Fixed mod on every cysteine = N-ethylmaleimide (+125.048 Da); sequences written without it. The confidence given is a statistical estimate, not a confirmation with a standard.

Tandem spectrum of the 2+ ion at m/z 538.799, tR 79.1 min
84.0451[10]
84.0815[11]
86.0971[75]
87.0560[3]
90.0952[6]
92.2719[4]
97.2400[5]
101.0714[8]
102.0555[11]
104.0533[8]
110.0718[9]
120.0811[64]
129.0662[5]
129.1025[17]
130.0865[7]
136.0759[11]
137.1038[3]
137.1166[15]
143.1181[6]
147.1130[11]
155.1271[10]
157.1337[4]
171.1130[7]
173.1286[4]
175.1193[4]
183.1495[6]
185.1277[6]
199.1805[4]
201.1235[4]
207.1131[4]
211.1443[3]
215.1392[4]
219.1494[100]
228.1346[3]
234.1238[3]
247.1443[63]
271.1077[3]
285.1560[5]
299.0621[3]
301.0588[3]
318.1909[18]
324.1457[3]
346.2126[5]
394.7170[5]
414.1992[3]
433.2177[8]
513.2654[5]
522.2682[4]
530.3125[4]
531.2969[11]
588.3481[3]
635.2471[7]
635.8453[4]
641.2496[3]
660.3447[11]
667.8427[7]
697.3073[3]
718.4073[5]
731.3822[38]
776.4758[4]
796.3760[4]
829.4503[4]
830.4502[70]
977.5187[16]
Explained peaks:
* 155.13 = y1 +K(+8)
* 318.19 = y2 +Y
* 433.22 = y3 +D
* 660.34 = y5 +NL
* 731.38 = y6 +A
* 830.45 = y7 +V
* 977.52 = y8 +F
* 247.14 = b2 +VF
* 346.21 = b3 +V
* 531.30 = b5 +AN
* 137.12 = y1-H2O
* 219.15 = a2
* 143.12 = int VA-CO
* 171.11 = int VA
* 228.13 = int NL
* 285.16 = int VAN
* 414.20 = int ANLD
* 86.10 = Imm-L/I
* 87.06 = Imm-N
* 120.08 = Imm-F
* 136.08 = Imm-Y
Call: VFVANLDYK(+8), 0.99
Chemical formula: C45[13C]6H77N9[15N]2O14; Monoisotopic mass: 1075.5793 Da; Cleavages seen: 8 of 8; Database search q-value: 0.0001; Protein's organism: Drosophila melanogaster; Precursor neutral mass: 1075.583 Da; Order not shown by the fragments: none

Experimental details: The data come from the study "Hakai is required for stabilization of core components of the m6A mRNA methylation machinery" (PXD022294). Species of origin: Drosophila melanogaster. Sample conditions: strain: S2R+; material: cells; silac mix: Hakai knockdown (heavy) vs lacZ control knockdown (light), forward. The peptides come from proteins digested with trypsin. Spectra were recorded on Q Exactive Plus using HCD fragmentation.